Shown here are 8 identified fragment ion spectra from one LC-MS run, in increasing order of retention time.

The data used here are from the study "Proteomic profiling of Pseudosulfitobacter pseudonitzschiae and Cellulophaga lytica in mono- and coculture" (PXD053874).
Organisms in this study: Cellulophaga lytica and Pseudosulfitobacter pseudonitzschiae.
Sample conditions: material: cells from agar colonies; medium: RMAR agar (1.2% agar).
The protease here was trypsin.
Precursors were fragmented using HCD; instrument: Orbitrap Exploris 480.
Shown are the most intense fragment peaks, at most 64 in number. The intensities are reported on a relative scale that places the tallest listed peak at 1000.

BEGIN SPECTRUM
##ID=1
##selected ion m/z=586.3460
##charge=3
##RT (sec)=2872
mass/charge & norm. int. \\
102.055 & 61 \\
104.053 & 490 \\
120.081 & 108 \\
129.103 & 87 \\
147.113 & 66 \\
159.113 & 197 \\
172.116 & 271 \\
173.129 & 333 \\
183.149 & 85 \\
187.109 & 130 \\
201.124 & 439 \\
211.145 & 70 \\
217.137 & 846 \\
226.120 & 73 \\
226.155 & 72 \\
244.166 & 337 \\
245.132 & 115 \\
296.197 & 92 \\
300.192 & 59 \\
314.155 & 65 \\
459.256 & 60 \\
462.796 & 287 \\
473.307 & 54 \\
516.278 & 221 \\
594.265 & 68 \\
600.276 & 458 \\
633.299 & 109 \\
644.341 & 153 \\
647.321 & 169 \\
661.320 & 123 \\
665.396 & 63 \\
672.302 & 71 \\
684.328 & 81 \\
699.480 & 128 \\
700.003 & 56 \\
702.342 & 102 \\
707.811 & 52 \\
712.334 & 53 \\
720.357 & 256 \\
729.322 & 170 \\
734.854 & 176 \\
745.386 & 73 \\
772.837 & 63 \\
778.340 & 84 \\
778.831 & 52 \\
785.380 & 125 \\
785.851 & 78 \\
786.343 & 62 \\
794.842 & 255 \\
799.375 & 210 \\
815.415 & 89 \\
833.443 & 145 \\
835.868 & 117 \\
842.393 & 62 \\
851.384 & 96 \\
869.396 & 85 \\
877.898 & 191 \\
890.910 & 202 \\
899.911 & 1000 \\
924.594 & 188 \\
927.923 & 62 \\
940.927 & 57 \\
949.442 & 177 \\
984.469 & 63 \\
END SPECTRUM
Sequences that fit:
1. KFSLDEIPQLLNVIK (prob. 90%)
Elemental formula: C82H137N19O23
Intensity explained: 16%
From protein: Sugar transferase (Celly_2613, F0R9T5)
Position in protein: 88-102
Organism: Cellulophaga lytica
Peak labels: 102.055 (immonium E), 120.081 (immonium F), 129.103 (y(1)-H2O), 147.113 (y(1)), 459.256 (b(4)-NH3), 462.796 (y(8)++), 473.307 (y(4)), 699.480 (y(6)), 702.342 (b(6)-H2O), 720.357 (b(6)), 815.415 (b(7)-H2O), 833.443 (b(7)), 924.594 (y(8))

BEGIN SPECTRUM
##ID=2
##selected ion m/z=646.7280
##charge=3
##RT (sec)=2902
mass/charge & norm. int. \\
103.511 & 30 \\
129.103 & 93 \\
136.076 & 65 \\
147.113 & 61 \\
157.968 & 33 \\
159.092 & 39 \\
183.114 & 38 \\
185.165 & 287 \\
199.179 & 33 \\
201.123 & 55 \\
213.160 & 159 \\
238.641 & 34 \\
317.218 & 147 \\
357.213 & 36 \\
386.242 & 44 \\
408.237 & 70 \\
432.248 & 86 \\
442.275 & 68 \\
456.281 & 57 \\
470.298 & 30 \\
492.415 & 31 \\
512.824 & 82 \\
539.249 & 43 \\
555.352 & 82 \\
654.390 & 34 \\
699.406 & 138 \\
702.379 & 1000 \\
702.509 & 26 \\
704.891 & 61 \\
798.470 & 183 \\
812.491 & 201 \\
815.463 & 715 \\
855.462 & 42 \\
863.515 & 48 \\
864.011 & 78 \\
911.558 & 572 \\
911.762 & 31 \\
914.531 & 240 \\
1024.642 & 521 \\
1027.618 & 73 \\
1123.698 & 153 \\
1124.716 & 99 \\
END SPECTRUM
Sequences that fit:
1. VISGLKEALLVLGNVDGIK (prob. 99%)
Elemental formula: C88H156N22O26
Intensity explained: 79%
From protein: PhoH-like protein (Celly_3197, F0REJ9)
Position in protein: 270-288
Organism: Cellulophaga lytica
Peak labels: 129.103 (y(1)-H2O), 147.113 (y(1)), 183.114 (internal IS-H2O), 185.165 (a(2)), 201.123 (internal IS), 213.160 (b(2)), 317.218 (y(3)), 357.213 (b(4)), 386.242 (internal SGLK), 408.237 (y(8)++), 432.248 (y(4)), 456.281 (b(9)++), 470.298 (b(5)), 512.824 (b(10)++), 702.379 (y(7)), 798.470 (b(8)), 815.463 (y(8)), 863.515 (y(17)++), 864.011 (y(17)++ iso1), 911.558 (b(9)), 914.531 (y(9)), 1024.642 (b(10)), 1027.618 (y(10))

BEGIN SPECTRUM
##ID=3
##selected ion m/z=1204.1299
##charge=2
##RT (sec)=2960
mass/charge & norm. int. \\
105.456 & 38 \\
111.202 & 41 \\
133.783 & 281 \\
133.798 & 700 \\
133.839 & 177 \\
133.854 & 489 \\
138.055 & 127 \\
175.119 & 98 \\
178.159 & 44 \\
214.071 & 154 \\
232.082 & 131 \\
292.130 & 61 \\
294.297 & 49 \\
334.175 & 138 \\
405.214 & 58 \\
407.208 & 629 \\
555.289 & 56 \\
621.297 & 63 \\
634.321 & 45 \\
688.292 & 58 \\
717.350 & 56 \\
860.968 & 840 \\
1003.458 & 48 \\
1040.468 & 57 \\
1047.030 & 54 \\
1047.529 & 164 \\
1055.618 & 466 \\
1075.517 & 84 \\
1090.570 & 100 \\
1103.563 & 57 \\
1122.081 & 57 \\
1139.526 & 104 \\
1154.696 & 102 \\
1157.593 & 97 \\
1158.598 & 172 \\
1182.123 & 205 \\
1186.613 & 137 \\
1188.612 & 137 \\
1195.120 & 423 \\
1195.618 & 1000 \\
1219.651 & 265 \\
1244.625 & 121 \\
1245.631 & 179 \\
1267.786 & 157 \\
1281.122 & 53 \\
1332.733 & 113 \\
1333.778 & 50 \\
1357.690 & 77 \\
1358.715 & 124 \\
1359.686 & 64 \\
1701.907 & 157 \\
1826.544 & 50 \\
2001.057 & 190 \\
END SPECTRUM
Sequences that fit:
1. NLGSISDMTRLPGALFIVDTMR (prob. 90%)
Elemental formula: C104H175N29O32S2
Intensity explained: 45%
From protein: Small ribosomal subunit protein uS2 (rpsB, F0RC28)
Position in protein: 148-169
Organism: Cellulophaga lytica
Peak labels: 175.119 (y(1)), 407.208 (y(3)), 621.297 (y(5)), 634.321 (b(12)-H2O++), 717.350 (y(6)-NH3), 860.968 (y(15)++), 1047.529 (a(10)), 1075.517 (b(10)), 1090.570 (y(20)++), 1188.612 (b(11)), 1195.120 (precursor-H2O++), 1195.618 (precursor-NH3++), 1219.651 (y(11)), 1332.733 (y(12)), 2001.057 (b(19))
Likely co-fragmented peptide: LGFSDYLEDVLVPTEKVVQVR (2+), giving 405.214 (b(4)), 1055.618 (y(9)), 1139.526 (b(10)), 1154.696 (y(10))

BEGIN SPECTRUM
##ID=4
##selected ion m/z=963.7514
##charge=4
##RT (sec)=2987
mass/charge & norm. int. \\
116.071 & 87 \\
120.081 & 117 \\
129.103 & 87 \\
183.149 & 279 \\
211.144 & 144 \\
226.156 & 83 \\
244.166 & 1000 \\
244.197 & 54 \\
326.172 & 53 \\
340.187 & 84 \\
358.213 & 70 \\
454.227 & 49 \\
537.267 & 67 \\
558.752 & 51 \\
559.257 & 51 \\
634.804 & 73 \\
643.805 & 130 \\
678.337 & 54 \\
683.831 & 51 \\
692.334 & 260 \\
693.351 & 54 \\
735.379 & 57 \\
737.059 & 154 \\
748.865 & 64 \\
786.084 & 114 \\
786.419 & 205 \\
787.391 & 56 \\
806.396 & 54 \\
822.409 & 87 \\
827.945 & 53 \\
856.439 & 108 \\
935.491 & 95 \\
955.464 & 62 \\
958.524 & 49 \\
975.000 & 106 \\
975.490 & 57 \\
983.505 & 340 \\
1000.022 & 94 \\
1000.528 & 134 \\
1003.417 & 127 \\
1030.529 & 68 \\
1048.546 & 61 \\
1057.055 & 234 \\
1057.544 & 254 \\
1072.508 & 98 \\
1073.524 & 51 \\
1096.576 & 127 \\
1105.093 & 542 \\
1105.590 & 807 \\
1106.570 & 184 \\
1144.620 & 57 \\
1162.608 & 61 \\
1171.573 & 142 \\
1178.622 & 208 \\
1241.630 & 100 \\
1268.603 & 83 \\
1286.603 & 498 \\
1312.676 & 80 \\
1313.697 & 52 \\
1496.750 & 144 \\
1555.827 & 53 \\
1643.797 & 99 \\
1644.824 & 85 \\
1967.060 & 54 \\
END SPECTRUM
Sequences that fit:
1. GLLGSQHYTDVDPIFPLENTVANLNIDMVGRIDPK (prob. 90%)
Elemental formula: C171H271N45O54S
Intensity explained: 72%
From protein: Peptidase M28 (Celly_3141, F0RE03)
Position in protein: 367-401
Organism: Cellulophaga lytica
Peak labels: 120.081 (immonium F), 129.103 (y(1)-H2O), 183.149 (internal PI-CO), 211.144 (internal PI), 226.156 (y(2)-H2O), 244.166 (y(2)), 326.172 (internal DPI), 340.187 (internal PLE), 358.213 (internal PIF), 454.227 (internal PLEN), 634.804 (b(12)-H2O++), 643.805 (b(12)++), 683.831 (b(13)-NH3++), 692.334 (b(13)++), 737.059 (y(20)+++), 748.865 (b(14)++), 786.084 (y(21)+++), 786.419 (y(21)+++ iso1), 822.409 (b(15)++), 827.945 (y(15)++), 856.439 (b(8)), 935.491 (y(17)++), 1000.022 (y(18)++), 1000.528 (y(18)++ iso1), 1030.529 (y(9)), 1072.508 (b(10)), 1096.576 (y(20)-NH3++), 1105.093 (y(20)++), 1105.590 (y(20)++ iso1), 1171.573 (b(11)), 1178.622 (y(21)++), 1241.630 (b(23)++), 1268.603 (b(12)-H2O), 1286.603 (b(12)), 1496.750 (b(14)), 1555.827 (y(14)), 1643.797 (b(15))

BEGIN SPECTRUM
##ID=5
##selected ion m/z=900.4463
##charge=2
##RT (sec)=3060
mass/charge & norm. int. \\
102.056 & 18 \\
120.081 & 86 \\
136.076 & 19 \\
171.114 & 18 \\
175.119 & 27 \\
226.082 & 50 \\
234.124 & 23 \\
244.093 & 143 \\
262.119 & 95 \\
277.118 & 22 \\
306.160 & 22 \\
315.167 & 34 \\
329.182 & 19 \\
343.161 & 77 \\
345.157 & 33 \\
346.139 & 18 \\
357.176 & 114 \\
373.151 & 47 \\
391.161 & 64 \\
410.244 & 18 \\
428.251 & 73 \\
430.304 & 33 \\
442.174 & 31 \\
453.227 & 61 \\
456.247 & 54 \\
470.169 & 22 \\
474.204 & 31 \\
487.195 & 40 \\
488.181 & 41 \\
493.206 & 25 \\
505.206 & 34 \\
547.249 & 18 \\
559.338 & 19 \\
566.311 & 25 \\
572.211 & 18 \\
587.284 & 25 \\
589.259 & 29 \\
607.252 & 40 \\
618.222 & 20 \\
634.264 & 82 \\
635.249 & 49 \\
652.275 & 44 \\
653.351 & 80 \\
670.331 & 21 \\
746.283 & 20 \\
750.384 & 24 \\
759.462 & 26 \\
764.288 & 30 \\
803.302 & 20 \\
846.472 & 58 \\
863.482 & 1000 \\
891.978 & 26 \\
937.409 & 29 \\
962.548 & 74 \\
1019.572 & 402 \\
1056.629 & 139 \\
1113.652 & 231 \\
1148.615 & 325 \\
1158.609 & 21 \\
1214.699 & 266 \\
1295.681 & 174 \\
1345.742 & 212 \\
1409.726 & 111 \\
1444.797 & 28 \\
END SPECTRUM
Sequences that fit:
1. ENFNFEGVPISLFMR (prob. 99%)
Elemental formula: C83H122N20O23S
Intensity explained: 63%
From protein: GTPase Der (der, F0RBS3)
Position in protein: 418-432
Organism: Cellulophaga lytica
Peak labels: 102.056 (a(1)), 120.081 (immonium F), 175.119 (y(1)), 226.082 (b(2)-H2O), 234.124 (internal NF-CO), 244.093 (b(2)), 262.119 (internal NF), 277.118 (internal FE), 306.160 (y(2)), 373.151 (b(3)-H2O), 391.161 (b(3)), 453.227 (y(3)), 487.195 (b(4)-H2O), 488.181 (b(4)-NH3), 505.206 (b(4)), 566.311 (y(4)), 634.264 (b(5)-H2O), 635.249 (b(5)-NH3), 652.275 (b(5)), 653.351 (y(5)), 764.288 (b(6)-NH3), 863.482 (y(7)), 937.409 (b(8)), 962.548 (y(8)), 1019.572 (y(9)), 1148.615 (y(10)), 1295.681 (y(11)), 1409.726 (y(12))
Likely co-fragmented peptide: IGADVMTGPLSSIEGLLK (2+), giving 171.114 (b(2)), 357.176 (b(4)), 430.304 (y(4)), 456.247 (b(5)), 587.284 (b(6)), 759.462 (y(7)), 1056.629 (y(10)), 1113.652 (y(11)), 1214.699 (y(12)), 1345.742 (y(13))

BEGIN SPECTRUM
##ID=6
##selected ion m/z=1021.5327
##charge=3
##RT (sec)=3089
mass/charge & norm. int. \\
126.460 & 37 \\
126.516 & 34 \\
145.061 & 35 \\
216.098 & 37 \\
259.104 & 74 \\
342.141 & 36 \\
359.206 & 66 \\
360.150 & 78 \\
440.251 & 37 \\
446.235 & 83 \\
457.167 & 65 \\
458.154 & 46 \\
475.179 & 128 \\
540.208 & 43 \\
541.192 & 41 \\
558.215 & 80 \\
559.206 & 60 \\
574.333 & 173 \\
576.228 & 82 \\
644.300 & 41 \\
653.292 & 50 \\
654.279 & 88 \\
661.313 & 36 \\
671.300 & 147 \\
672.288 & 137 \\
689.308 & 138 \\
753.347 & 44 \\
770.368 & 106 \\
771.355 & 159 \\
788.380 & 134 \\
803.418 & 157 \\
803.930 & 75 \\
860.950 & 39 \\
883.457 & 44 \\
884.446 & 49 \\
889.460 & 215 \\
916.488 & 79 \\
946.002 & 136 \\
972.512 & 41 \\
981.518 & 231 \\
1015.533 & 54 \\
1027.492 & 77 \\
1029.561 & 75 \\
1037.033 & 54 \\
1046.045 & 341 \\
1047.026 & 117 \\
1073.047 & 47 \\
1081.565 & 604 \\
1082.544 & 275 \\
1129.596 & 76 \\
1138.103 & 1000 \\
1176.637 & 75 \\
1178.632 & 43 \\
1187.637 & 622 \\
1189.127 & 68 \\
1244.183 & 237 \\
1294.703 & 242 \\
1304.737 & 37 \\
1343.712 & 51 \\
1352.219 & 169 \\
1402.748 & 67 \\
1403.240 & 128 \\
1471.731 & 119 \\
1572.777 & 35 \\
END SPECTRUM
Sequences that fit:
1. SGNTDTLVLAEALGDATEKFLLNDKSPSR (prob. 99%)
Elemental formula: C131H216N36O48
Intensity explained: 83%
From protein: Isocitrate dehydrogenase [NADP] (Celly_0015, F0RFA8)
Position in protein: 617-645
Organism: Cellulophaga lytica
Peak labels: 145.061 (b(2)), 216.098 (internal NT), 259.104 (b(3)), 342.141 (b(4)-H2O), 359.206 (y(3)), 360.150 (b(4)), 446.235 (y(4)), 457.167 (b(5)-H2O), 458.154 (b(5)-NH3), 475.179 (b(5)), 558.215 (b(6)-H2O), 559.206 (b(6)-NH3), 574.333 (y(5)), 576.228 (b(6)), 661.313 (a(7)), 671.300 (b(7)-H2O), 672.288 (b(7)-NH3), 689.308 (b(7)), 770.368 (b(8)-H2O), 771.355 (b(8)-NH3), 788.380 (b(8)), 860.950 (y(15)++), 883.457 (b(9)-H2O), 884.446 (b(9)-NH3), 889.460 (y(16)++), 916.488 (y(8)), 946.002 (y(17)++), 972.512 (b(10)), 981.518 (y(18)++), 1015.533 (precursor-H2O+++), 1029.561 (y(9)), 1037.033 (y(19)-H2O++), 1046.045 (y(19)++), 1073.047 (y(20)-NH3++), 1081.565 (y(20)++), 1129.596 (y(21)-NH3++), 1138.103 (y(21)++), 1176.637 (y(10)), 1178.632 (y(22)-H2O++), 1187.637 (y(22)++), 1244.183 (y(23)++), 1294.703 (y(24)++), 1304.737 (y(11)), 1343.712 (y(25)-NH3++), 1352.219 (y(25)++), 1402.748 (y(26)++), 1403.240 (y(26)++ iso1)

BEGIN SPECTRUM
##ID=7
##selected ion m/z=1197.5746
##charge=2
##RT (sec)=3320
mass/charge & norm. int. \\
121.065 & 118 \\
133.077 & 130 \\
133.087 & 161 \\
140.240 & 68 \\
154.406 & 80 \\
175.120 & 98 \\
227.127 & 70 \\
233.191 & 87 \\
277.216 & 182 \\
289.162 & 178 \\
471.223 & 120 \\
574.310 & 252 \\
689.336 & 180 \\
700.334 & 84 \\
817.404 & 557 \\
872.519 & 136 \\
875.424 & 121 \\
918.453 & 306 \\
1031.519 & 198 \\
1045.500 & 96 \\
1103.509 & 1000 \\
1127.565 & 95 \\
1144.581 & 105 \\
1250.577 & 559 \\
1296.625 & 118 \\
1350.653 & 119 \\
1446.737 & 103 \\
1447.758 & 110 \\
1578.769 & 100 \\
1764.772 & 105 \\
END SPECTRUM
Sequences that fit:
1. IAEFGIDANNVFPMWDWVGGR (prob. 90%)
Elemental formula: C111H156N28O30S
Intensity explained: 54%
From protein: Glucose-6-phosphate isomerase (pgi, F0REV5)
Position in protein: 253-273
Organism: Cellulophaga lytica
Peak labels: 175.120 (y(1)), 289.162 (y(3)), 574.310 (y(5)), 689.336 (y(6)), 817.404 (b(8)), 875.424 (y(7)), 1045.500 (b(10)), 1103.509 (y(9)), 1250.577 (y(10))

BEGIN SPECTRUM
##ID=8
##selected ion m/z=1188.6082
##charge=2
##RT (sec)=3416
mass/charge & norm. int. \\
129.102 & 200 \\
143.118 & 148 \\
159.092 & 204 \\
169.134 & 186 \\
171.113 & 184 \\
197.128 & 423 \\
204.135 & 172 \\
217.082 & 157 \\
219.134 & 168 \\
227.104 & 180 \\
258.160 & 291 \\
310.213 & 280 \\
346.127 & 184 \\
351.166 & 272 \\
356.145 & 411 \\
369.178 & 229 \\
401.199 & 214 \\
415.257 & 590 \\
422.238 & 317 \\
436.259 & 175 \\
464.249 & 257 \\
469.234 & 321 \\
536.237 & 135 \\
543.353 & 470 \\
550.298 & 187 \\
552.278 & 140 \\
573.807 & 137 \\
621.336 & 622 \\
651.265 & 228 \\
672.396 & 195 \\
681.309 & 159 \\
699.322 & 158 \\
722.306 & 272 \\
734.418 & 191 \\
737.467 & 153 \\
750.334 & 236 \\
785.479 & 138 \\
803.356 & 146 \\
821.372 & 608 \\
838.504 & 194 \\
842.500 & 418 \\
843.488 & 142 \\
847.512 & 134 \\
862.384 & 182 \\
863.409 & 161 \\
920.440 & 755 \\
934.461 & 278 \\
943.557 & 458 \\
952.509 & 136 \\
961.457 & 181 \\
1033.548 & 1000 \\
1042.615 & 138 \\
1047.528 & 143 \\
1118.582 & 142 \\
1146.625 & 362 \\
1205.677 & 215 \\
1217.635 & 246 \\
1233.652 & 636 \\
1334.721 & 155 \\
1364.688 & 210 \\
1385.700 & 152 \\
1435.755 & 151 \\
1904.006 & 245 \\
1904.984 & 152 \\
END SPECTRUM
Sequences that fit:
1. QVASISANNDETIGELIAQAFGK (prob. 90%)
Elemental formula: C102H166N28O37
Intensity explained: 18%
From protein: Chaperonin GroEL (groEL, F0RCC5)
Position in protein: 146-168
Organism: Cellulophaga lytica
Peak labels: 129.102 (y(1)-H2O), 204.135 (y(2)), 369.178 (b(4)-NH3), 422.238 (y(4)), 550.298 (y(5)), 621.336 (y(6)), 734.418 (y(7)), 847.512 (y(8)), 1033.548 (y(10))